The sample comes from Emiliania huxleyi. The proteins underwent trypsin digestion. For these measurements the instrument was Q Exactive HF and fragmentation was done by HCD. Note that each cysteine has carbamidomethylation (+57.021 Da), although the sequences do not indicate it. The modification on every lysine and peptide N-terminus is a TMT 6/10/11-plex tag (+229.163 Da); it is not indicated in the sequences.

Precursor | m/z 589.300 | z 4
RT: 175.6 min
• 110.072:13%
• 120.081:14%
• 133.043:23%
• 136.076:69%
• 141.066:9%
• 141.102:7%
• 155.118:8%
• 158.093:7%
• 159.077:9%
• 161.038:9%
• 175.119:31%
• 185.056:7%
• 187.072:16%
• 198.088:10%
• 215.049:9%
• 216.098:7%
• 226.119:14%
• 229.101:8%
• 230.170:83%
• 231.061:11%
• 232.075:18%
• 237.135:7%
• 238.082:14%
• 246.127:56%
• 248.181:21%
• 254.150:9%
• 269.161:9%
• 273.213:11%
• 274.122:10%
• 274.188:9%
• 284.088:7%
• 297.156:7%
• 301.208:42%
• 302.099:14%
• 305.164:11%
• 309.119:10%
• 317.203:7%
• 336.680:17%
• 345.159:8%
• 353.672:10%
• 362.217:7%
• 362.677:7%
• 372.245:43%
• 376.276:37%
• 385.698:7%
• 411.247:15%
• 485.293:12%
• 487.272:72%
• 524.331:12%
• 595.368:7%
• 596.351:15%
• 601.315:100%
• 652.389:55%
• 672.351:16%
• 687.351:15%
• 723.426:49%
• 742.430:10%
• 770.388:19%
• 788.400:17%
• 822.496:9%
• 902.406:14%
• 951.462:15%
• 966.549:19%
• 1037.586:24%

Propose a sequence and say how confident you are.
AADNADDAACIAGSVAGALHVR
ID confidence: high

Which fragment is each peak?
110.072 is immonium H, 133.043 is immonium C(cam), 158.093 is y1-NH3, 159.077 is internal AD-CO, 175.119 is y1, 187.072 is internal AD, 198.088 is internal AGS-H2O, 216.098 is internal AGS, 230.170 is tag ion, 231.061 is internal DD, 232.075 is internal AC, 237.135 is internal HV, 246.127 is internal CI-CO, 273.213 is a1, 274.122 is internal CI, 274.188 is y2, 301.208 is b1, 302.099 is internal ADD, 345.159 is internal ACI, 362.217 is y7^2, 372.245 is b2, 411.247 is y3, 487.272 is b3, 524.331 is y4, 595.368 is y5, 601.315 is b4, 652.389 is y6, 672.351 is b5, 723.426 is y7, 822.496 is y8, 902.406 is b7, 966.549 is y10, 1037.586 is y11

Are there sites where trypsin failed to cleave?
It has none.

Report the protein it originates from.
fructose-bisphosphate aldolase (EMIHUDRAFT_436550, R1E5X1), residues 100 to 121.